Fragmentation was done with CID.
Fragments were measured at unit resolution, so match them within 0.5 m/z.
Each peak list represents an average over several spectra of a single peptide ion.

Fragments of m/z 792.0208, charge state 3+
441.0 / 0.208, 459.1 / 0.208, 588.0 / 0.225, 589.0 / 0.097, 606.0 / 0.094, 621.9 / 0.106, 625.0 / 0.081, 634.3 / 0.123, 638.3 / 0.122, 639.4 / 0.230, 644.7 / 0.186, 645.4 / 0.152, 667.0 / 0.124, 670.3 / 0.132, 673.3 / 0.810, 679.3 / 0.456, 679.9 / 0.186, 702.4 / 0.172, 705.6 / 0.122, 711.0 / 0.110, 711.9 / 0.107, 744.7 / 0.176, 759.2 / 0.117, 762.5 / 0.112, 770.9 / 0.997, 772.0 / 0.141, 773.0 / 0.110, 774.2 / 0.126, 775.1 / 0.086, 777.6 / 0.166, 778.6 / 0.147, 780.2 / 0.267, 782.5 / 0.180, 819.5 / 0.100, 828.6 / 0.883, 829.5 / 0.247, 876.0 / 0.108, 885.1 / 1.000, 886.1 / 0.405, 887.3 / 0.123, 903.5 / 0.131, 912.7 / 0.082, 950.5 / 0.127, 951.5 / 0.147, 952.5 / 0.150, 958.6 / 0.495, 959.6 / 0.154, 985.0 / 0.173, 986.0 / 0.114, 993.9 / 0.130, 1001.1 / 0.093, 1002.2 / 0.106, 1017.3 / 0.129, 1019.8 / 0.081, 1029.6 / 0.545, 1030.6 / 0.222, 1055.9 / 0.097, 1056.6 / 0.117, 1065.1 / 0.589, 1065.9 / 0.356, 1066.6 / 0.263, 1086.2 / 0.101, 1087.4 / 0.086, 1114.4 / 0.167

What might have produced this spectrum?
Q(-17.03)MDTFIDHDRDMTFSYAAVK
Confidence in the match: near certain, 99%
Close rivals: none close

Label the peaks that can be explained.
m/z 459.1: b4
m/z 621.9: b10²⁺
m/z 638.3: y6
m/z 673.3: y17³⁺
m/z 679.3: b11²⁺
m/z 744.7: b12²⁺
m/z 770.9: y13²⁺
m/z 828.6: y14²⁺
m/z 885.1: y15²⁺
m/z 912.7: b15²⁺
m/z 958.6: y16²⁺
m/z 993.9: b16²⁺
m/z 1029.6: b17²⁺
m/z 1065.1: b18²⁺
m/z 1066.6: y18²⁺

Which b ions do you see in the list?
b4, b10, b11, b12, b15, b16, b17 and b18.

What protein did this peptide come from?
Ribonucleoside-diphosphate reductase 1 subunit alpha (nrdA, P00452), residues 130 to 149.

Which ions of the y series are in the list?
y6, y13, y14, y15, y16, y17 and y18.

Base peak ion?
m/z 885.1 represents y15²⁺, namely the last 15 residues (IDHDRDMTFSYAAVK), charge 2+.